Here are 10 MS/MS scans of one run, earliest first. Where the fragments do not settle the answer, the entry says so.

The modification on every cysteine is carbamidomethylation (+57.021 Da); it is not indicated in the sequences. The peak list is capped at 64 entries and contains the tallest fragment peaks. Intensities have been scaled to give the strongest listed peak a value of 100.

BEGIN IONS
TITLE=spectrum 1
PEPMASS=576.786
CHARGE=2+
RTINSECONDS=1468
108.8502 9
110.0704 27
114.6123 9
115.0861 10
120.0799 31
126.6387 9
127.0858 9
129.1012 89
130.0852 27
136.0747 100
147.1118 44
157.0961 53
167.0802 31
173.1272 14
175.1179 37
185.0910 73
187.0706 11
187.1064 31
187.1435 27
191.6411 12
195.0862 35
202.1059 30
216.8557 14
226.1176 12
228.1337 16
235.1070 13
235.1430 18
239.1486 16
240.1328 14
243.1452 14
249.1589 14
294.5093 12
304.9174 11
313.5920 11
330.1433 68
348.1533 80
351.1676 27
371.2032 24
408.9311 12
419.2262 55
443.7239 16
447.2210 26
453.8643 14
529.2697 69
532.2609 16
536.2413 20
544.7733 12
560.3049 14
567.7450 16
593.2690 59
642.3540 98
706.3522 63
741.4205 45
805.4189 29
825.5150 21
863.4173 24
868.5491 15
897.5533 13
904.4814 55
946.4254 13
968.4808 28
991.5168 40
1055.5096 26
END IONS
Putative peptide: PSYVLGGQGM[+15.9949]K
Assignment confidence: secure, 99%
Assigned peaks: {"y1-H2O": 129.1012, "y1-NH3": 130.0852, "imm Y": 136.0747, "y1": 147.1118, "a2": 157.0961, "b2-H2O": 167.0802, "b2": 185.0910, "internal LGG": 228.1337, "b3-H2O": 330.1433, "b3": 348.1533, "y3": 351.1676, "a4": 419.2262, "b4": 447.2210, "y6-CH4SO": 529.2697, "y5": 536.2413, "b5": 560.3049, "y6": 593.2690, "y7-CH4SO": 642.3540, "y7": 706.3522, "y8-CH4SO": 741.4205, "y8": 805.4189, "y9-CH4SO": 904.4814, "y9": 968.4808, "y10-CH4SO": 991.5168, "y10": 1055.5096}

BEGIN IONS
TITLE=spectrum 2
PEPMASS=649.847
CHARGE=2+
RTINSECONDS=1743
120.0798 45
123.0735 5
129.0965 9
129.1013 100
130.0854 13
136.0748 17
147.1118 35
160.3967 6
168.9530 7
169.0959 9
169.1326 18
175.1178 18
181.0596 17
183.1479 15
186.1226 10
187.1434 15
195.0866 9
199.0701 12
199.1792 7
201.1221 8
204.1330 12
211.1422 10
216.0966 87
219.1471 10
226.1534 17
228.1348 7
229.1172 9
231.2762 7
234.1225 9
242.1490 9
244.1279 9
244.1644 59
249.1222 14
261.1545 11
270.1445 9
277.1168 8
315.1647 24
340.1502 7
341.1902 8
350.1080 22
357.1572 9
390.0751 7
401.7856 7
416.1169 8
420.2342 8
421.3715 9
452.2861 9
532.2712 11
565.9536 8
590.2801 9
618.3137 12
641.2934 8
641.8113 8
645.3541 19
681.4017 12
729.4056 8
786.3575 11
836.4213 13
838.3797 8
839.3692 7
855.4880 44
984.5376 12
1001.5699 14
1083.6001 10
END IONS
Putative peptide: SQVEPILQE[+14.0157]NK
Assignment confidence: probable, 90%
Assigned peaks: {"y1-H2O": 129.1013, "y1-NH3": 130.0854, "y1": 147.1118, "b2-NH3": 199.0701, "b2": 216.0966, "y2-NH3": 244.1279, "y2": 261.1545, "b3": 315.1647, "internal PILQ": 452.2861, "y4": 532.2712, "y5": 645.3541, "y7": 855.4880, "y8": 984.5376, "y9": 1083.6001}

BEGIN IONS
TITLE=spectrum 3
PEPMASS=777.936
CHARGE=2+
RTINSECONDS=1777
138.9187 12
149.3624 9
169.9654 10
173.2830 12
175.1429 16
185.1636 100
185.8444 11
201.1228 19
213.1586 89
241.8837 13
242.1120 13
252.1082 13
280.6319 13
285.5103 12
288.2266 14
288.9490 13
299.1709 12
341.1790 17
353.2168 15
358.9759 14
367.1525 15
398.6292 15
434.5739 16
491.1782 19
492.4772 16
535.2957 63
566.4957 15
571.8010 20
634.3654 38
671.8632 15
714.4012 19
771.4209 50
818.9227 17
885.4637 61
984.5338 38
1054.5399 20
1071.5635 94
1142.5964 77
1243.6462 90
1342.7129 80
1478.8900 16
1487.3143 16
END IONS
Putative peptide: IVVTASVNHVAFNR[+28.0313]
Assignment confidence: probable, 85%
Assigned peaks: {"a2": 185.1636, "internal VT": 201.1228, "b2": 213.1586, "internal NH": 252.1082, "y4": 535.2957, "y10 2+": 571.8010, "y5": 634.3654, "y12 2+": 671.8632, "y6": 771.4209, "y7": 885.4637, "y8": 984.5338, "y9-NH3": 1054.5399, "y9": 1071.5635, "y10": 1142.5964, "y11": 1243.6462, "y12": 1342.7129}

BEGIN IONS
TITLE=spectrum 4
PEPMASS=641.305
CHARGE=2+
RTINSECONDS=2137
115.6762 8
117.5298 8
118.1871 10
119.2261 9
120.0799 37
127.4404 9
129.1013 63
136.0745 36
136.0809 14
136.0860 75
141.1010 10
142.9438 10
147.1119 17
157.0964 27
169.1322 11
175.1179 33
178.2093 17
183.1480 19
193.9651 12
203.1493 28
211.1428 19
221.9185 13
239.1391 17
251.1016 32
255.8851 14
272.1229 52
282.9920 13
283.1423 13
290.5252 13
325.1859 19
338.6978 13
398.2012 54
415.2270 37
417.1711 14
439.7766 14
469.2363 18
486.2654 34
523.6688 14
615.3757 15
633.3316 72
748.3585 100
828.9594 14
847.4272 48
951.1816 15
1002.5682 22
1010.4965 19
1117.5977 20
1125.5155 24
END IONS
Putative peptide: GVDYVDFAPDR[+28.0313]
Assignment confidence: probable, 85%
Assigned peaks: {"imm F": 120.0799, "a2": 129.1013, "imm Y": 136.0745, "b2": 157.0964, "y1": 203.1493, "b3": 272.1229, "y3-NH3": 398.2012, "y3": 415.2270, "b4-H2O": 417.1711, "y4-NH3": 469.2363, "y4": 486.2654, "y5": 633.3316, "y6": 748.3585, "y7": 847.4272, "y8": 1010.4965, "y9": 1125.5155}

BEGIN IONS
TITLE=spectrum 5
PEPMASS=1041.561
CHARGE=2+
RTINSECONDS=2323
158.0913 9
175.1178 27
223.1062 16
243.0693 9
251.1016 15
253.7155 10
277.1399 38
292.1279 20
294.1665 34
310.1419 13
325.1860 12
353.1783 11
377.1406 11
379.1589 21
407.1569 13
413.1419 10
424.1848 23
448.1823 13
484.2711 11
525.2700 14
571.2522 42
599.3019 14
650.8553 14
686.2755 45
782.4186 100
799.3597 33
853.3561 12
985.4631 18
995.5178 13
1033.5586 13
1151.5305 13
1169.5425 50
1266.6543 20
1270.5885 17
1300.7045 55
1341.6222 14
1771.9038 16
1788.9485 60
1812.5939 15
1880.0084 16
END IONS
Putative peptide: HRPVGLGVQGLADAFIM[+31.9898]LR
Assignment confidence: outside chance, 35%
Assigned peaks: {"y1-NH3": 158.0913, "y1": 175.1178, "b2-NH3": 277.1399, "b2": 294.1665, "internal FIM[+31.9898]": 424.1848, "b13 2+": 650.8553, "y6": 782.4186, "y11": 1266.6543, "b13": 1300.7045, "y17": 1788.9485}

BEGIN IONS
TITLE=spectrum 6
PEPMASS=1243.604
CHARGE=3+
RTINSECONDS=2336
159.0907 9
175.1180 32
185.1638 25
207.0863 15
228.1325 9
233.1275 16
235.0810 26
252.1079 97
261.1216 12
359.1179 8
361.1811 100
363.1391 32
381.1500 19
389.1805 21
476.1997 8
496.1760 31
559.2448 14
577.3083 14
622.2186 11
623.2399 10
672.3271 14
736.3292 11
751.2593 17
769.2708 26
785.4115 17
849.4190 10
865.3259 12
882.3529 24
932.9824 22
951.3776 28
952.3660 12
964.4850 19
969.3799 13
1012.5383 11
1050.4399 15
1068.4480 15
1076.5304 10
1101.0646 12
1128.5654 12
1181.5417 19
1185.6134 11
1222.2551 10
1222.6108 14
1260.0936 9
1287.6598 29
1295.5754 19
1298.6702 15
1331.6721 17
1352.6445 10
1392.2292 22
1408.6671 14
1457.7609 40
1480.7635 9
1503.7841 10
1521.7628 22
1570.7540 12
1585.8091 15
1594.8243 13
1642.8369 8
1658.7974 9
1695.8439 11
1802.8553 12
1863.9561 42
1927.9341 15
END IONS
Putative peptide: HNEDGSELSVLNLGPTHPATHGIFQNILLM[+15.9949]DGER selected as M+1
Assignment confidence: secure, 99%
Assigned peaks: {"y1": 175.1180, "internal LN": 228.1325, "b2-NH3": 235.0810, "b2": 252.1079, "internal NED": 359.1179, "y3": 361.1811, "b3-H2O": 363.1391, "b3": 381.1500, "b9-H2O 2+": 476.1997, "b4": 496.1760, "y5-CH4SO": 559.2448, "internal PATHGI": 577.3083, "b6-H2O": 622.2186, "y5": 623.2399, "y6-CH4SO": 672.3271, "y6": 736.3292, "b7-H2O": 751.2593, "b7": 769.2708, "y7-CH4SO": 785.4115, "y7": 849.4190, "b8-NH3": 865.3259, "b8": 882.3529, "b9-H2O": 951.3776, "b9-NH3": 952.3660, "y17 2+": 964.4850, "b9": 969.3799, "y9-CH4SO": 1012.5383, "b10-H2O": 1050.4399, "b10": 1068.4480, "y9": 1076.5304, "b11": 1181.5417, "y11-CH4SO": 1287.6598, "b12": 1295.5754, "b13": 1408.6671, "y13-CH4SO": 1457.7609, "y13": 1521.7628, "y14-CH4SO": 1594.8243, "y14": 1658.7974, "y17-CH4SO": 1863.9561, "y17": 1927.9341}

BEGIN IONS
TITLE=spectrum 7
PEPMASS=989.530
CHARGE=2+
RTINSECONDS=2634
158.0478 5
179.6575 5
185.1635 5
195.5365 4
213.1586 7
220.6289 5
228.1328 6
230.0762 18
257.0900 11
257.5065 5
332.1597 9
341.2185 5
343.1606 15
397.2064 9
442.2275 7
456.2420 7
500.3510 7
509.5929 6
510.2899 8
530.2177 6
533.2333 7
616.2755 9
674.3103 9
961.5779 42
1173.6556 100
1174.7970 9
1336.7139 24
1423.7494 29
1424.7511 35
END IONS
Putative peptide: VLDNLSYPDANYILIAR[+28.0313]
Assignment confidence: outside chance, 35%
Assigned peaks: {"a2": 185.1635, "b2": 213.1586, "internal NL": 228.1328, "internal DN": 230.0762, "internal LDN": 343.1606, "b4": 442.2275, "internal LDNL": 456.2420, "y4": 500.3510, "internal PDANYI": 674.3103, "y8": 961.5779, "y10": 1173.6556, "y11": 1336.7139, "y12": 1423.7494, "y12 13C": 1424.7511}

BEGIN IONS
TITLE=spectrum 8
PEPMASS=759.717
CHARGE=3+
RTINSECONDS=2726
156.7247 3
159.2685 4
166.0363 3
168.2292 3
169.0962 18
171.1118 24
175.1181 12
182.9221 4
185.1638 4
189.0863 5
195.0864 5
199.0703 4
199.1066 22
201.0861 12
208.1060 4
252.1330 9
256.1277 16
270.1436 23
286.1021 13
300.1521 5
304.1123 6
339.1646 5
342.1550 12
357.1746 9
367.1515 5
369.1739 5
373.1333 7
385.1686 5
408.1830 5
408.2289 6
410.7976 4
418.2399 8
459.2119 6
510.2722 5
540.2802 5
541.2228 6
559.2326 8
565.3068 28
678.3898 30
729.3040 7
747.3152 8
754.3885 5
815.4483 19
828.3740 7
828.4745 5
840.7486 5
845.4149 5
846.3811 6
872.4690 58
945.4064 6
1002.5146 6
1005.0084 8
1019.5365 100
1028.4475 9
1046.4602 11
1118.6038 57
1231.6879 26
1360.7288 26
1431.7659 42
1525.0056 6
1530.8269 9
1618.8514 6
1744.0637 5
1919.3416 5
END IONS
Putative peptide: TPASSSESVAELVFGHLFSGVR
Assignment confidence: secure, 99%
Assigned peaks: {"internal PA": 169.0962, "a2": 171.1118, "y1": 175.1181, "internal GH": 195.0864, "b2": 199.1066, "internal AE": 201.0861, "b3-H2O": 252.1330, "internal PAS": 256.1277, "b3": 270.1436, "internal SSE-H2O": 286.1021, "internal VAE": 300.1521, "internal SSE": 304.1123, "b4-H2O": 339.1646, "internal FGH": 342.1550, "b4": 357.1746, "y7 2+": 408.2289, "y4": 418.2399, "y9 2+": 510.2722, "internal PASSSE": 559.2326, "y5": 565.3068, "y6": 678.3898, "b8-H2O": 729.3040, "b8": 747.3152, "y7": 815.4483, "b9-H2O": 828.3740, "b9": 846.3811, "y8": 872.4690, "y9-NH3": 1002.5146, "y9": 1019.5365, "b11-H2O": 1028.4475, "b11": 1046.4602, "y10": 1118.6038, "y11": 1231.6879, "y12": 1360.7288, "y13": 1431.7659, "y14": 1530.8269}

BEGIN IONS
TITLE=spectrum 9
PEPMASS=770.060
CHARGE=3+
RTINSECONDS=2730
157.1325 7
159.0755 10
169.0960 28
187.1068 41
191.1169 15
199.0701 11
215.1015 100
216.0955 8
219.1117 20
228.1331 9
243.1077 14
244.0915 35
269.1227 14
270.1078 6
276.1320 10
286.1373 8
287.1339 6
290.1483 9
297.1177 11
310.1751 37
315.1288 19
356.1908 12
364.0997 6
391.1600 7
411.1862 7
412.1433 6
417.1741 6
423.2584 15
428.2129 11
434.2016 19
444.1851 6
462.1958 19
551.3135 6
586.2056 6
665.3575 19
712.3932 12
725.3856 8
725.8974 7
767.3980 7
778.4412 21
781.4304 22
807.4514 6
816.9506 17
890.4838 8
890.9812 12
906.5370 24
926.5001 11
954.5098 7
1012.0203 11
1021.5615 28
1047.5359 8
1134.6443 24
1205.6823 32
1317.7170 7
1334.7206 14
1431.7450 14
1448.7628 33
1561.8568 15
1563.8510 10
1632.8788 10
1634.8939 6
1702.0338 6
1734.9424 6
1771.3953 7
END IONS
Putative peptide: VDAN[+0.9840]GAFALNEALDKLNQLYK
Assignment confidence: probable, 90%
Assigned peaks: {"a2": 187.1068, "internal AF-CO": 191.1169, "b2": 215.1015, "internal NE-CO": 216.0955, "internal AF": 219.1117, "internal LN": 228.1331, "internal NQ": 243.1077, "internal NE": 244.0915, "internal GAF": 276.1320, "b3": 286.1373, "internal AFA": 290.1483, "internal NEA-H2O": 297.1177, "y2": 310.1751, "internal NEA": 315.1288, "internal LNQ": 356.1908, "internal N[+0.9840]GAF": 391.1600, "y3": 423.2584, "internal ALNE": 428.2129, "y4": 551.3135, "y5": 665.3575, "y6": 778.4412, "y13 2+": 781.4304, "y14 2+": 816.9506, "y15 2+": 890.4838, "y15 2+ 13C": 890.9812, "y7": 906.5370, "y17 2+": 954.5098, "y18 2+": 1012.0203, "y8": 1021.5615, "y19 2+": 1047.5359, "y9": 1134.6443, "y10": 1205.6823, "y11": 1334.7206, "y12-NH3": 1431.7450, "y12": 1448.7628, "y13": 1561.8568, "y14": 1632.8788}

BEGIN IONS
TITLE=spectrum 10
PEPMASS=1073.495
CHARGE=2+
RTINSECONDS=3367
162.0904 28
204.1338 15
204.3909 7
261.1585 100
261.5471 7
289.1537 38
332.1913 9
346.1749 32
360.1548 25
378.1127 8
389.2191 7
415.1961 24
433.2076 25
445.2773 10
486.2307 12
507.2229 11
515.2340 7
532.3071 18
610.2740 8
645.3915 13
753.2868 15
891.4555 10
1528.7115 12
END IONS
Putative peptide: [+26.0157]-VYGSANPFDFMDMISLQGK
Assignment confidence: probable, 90%
Assigned peaks: {"y2": 204.1338, "a2": 261.1585, "b2": 289.1537, "y3": 332.1913, "b3": 346.1749, "internal PFD": 360.1548, "internal MDM": 378.1127, "b4-H2O": 415.1961, "b4": 433.2076, "y4": 445.2773, "b5-H2O": 486.2307, "internal PFDF": 507.2229, "y5": 532.3071, "y6": 645.3915, "internal PFDFMD": 753.2868, "y8": 891.4555, "y13": 1528.7115}

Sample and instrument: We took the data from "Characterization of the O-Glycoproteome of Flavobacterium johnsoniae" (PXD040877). Source organism: Flavobacterium johnsoniae UW101. Experimental condition: strain: UW101; material: soluble fraction; extract: SDS-PAGE gel bands, trypsin digest. The peptides result from digestion with trypsin. Data acquired on Orbitrap Fusion Lumos.